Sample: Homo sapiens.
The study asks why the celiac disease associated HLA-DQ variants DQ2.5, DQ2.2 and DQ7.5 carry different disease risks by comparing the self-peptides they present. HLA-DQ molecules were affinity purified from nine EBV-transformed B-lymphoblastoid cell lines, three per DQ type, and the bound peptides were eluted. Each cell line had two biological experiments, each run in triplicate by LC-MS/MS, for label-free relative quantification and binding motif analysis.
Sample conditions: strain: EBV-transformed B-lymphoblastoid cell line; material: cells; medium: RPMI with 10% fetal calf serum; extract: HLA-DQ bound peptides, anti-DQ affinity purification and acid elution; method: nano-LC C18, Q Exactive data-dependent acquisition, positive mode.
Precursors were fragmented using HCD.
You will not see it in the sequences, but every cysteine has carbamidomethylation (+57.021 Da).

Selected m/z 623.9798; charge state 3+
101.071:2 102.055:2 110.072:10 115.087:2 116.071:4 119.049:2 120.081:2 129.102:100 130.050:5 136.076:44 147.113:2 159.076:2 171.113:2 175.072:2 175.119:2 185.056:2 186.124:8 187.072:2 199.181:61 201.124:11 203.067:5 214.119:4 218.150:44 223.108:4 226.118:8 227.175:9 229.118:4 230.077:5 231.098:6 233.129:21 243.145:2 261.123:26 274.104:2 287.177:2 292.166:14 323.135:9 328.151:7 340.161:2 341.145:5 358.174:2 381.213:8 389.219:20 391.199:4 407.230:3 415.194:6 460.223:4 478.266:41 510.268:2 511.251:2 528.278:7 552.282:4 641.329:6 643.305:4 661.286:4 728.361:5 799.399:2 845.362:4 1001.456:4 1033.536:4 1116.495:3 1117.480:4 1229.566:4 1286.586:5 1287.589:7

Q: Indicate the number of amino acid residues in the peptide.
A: 17 residues in total.

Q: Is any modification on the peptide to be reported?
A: No, there is none to report.

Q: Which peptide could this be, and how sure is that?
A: IIDNKGIDSDASYPYKA (near certain)

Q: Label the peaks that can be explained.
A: y2 = 218.150; y3 = 381.213; y4 = 478.266; y5 = 641.329; y6 = 728.361; y7 = 799.399; y9 = 1001.456; y10 = 1116.495; y11 = 1229.566; y12 = 1286.586; b2 = 227.175; y2-17 = 201.124; y7-18(2+) = 391.199; a2 = 199.181; AS internal = 159.076; GI internal = 171.113; DS-28 internal = 175.072; DS-18 internal = 185.056; KG internal = 186.124; DA internal = 187.072; DS internal = 203.067; ID internal = 229.118; DN internal = 230.077; YP-28 internal = 233.129; NK internal = 243.145; YP internal = 261.123; SDA internal = 274.104; YK internal = 292.166; DNK internal = 358.174; PYK internal = 389.219; DNKG internal = 415.194; YPYK internal = 552.282; Imm-Y = 136.076; y12 iso1 = 1287.589

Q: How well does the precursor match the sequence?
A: Since the calculated m/z is 623.9791, the error works out to +1.0 ppm.